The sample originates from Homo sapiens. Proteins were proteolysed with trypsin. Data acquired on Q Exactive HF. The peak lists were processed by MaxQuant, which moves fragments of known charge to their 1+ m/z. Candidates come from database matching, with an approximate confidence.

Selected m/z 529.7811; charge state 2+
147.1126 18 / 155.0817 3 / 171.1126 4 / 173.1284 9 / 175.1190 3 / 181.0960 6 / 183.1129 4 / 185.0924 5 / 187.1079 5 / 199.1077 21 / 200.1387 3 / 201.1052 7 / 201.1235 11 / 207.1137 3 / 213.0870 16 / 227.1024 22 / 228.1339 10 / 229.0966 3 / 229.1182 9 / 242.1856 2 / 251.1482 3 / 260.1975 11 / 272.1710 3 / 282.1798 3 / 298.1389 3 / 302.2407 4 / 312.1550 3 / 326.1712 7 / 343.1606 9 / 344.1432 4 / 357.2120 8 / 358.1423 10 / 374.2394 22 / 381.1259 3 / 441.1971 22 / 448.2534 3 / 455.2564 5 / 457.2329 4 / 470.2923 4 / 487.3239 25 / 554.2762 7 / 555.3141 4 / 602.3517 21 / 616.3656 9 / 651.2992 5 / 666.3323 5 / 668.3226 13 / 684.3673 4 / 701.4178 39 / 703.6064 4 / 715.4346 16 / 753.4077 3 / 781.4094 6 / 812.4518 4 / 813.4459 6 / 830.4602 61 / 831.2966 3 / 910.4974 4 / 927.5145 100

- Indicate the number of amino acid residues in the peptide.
  A total of 9 residues.

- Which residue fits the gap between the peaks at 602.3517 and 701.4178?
  The peaks are 99.0661 apart, matching valine (V) with residue mass 99.0684.

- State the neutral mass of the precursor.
  The calculation (m/z − 1.00728) × 2 returns 1057.548 Da.

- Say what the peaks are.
  y8 = 927.5145 | y7 = 830.4602 | y6 = 701.4178 | y4 = 487.3239 | internal-PEVD = 441.1971 | internal-PE = 227.1024 | y3 = 374.2394 | internal-PE-CO = 199.1077 | y5 = 602.3517 | y1 = 147.1126 | internal-PEVDLN = 668.3226 | y2 = 260.1975 | internal-EV-CO = 201.1235 | internal-LN = 228.1339 | b3 = 358.1423 | internal-DLN = 343.1606 | internal-EV = 229.1182 | y3-NH3 = 357.2120 | internal-PEV = 326.1712 | a2 = 201.1052 | y8-H2O 2+ = 455.2564 | internal-EVD = 344.1432 | y7-H2O = 812.4518 | y4-NH3 = 470.2923 | internal-LN-CO = 200.1387 | y2-H2O = 242.1856

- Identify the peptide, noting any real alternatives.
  {"MPEVDLNLK": "very high, 99%"}